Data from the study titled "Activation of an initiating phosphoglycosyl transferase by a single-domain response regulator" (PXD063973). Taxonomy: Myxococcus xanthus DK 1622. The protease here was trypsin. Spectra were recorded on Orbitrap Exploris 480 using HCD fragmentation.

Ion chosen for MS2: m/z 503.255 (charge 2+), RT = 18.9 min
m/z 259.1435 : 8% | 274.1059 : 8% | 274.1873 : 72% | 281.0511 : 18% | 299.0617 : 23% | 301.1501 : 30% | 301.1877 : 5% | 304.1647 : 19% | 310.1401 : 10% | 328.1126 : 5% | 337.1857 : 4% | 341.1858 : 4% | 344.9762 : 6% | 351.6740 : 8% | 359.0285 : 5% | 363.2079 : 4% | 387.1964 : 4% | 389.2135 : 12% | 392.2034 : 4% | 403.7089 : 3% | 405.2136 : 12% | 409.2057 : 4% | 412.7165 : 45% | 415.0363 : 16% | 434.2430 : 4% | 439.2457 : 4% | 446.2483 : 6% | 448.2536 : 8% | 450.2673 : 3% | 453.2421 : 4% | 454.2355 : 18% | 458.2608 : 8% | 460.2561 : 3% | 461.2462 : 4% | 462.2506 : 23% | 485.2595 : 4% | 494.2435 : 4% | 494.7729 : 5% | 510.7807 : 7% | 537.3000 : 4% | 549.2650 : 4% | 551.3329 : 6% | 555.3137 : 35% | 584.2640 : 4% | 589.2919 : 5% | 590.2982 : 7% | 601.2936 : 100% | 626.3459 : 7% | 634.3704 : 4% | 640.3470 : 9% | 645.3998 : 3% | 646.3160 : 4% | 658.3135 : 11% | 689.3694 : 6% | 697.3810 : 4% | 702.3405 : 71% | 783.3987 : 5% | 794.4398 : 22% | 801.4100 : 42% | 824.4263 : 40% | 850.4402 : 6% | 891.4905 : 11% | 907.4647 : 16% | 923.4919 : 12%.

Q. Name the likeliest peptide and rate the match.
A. GFVTPDDVR (98%)

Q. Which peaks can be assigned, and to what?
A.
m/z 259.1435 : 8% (?) | 274.1059 : 8% (?) | 274.1873 : 72% (y2+) | 281.0511 : 18% (?) | 299.0617 : 23% (?) | 301.1501 : 30% (y5++) | 301.1877 : 5% (?) | 304.1647 : 19% (b3+) | 310.1401 : 10% (?) | 328.1126 : 5% (internal PDD) | 337.1857 : 4% (?) | 341.1858 : 4% (?) | 344.9762 : 6% (?) | 351.6740 : 8% (y6++) | 359.0285 : 5% (?) | 363.2079 : 4% (?) | 387.1964 : 4% (?) | 389.2135 : 12% (y3+) | 392.2034 : 4% (y7-H2O++) | 403.7089 : 3% (?) | 405.2136 : 12% (b4+) | 409.2057 : 4% (?) | 412.7165 : 45% (?) | 415.0363 : 16% (?) | 434.2430 : 4% (?) | 439.2457 : 4% (?) | 446.2483 : 6% (?) | 448.2536 : 8% (?) | 450.2673 : 3% (?) | 453.2421 : 4% (?) | 454.2355 : 18% (?) | 458.2608 : 8% (?) | 460.2561 : 3% (?) | 461.2462 : 4% (?) | 462.2506 : 23% (?) | 485.2595 : 4% (?) | 494.2435 : 4% (p-H2O++) | 494.7729 : 5% (?) | 510.7807 : 7% (?) | 537.3000 : 4% (?) | 549.2650 : 4% (?) | 551.3329 : 6% (?) | 555.3137 : 35% (?) | 584.2640 : 4% (y5-NH3+) | 589.2919 : 5% (?) | 590.2982 : 7% (?) | 601.2936 : 100% (y5+) | 626.3459 : 7% (?) | 634.3704 : 4% (?) | 640.3470 : 9% (?) | 645.3998 : 3% (?) | 646.3160 : 4% (?) | 658.3135 : 11% (?) | 689.3694 : 6% (?) | 697.3810 : 4% (?) | 702.3405 : 71% (y6+) | 783.3987 : 5% (y7-H2O+) | 794.4398 : 22% (?) | 801.4100 : 42% (y7+) | 824.4263 : 40% (?) | 850.4402 : 6% (?) | 891.4905 : 11% (?) | 907.4647 : 16% (?) | 923.4919 : 12% (?).

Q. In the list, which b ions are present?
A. b3 and b4.

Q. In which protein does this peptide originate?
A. Transcriptional regulator (MXAN_2475, Q1D9H8), residues 285 to 293.